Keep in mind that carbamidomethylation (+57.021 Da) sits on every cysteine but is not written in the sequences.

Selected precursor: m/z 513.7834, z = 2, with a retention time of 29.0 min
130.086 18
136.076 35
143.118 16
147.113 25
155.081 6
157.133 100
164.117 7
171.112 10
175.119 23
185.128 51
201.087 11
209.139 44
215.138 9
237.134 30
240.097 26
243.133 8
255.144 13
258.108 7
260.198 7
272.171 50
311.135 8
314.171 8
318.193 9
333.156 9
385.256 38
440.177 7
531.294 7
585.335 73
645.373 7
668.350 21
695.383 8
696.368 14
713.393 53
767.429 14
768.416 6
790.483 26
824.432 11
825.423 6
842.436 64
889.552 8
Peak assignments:
mz,ion
157.133,a2
175.119,y1
185.128,b2
201.087,int(AE)
215.138,int(LE-CO)
240.097,int(EQ-H2O)
243.133,int(LE)
255.144,y2-NH3
258.108,int(EQ)
272.171,y2
314.171,b3
385.256,y3
585.335,y5
695.383,y6-H2O
696.368,y6-NH3
713.393,y6
824.432,y7-H2O
842.436,y7
Possible identities:
* ALEQAELPR 0.99
PTMs: none; Mass error: +1.6 ppm; Bond coverage: 6 of 8; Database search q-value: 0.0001; From protein: Out at first protein homolog (Oaf, Q8QZR4); Organism: Mus musculus; Order not fixed by the main ion series: A1-L2, A5-E6

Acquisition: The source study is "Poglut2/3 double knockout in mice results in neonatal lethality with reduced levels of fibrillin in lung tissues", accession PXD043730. The sample was obtained from Mus musculus. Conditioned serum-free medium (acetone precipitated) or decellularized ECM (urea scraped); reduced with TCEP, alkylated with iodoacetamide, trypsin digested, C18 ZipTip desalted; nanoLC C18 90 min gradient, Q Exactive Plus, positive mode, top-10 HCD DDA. Protein digestion was performed with trypsin. Fragmentation: HCD.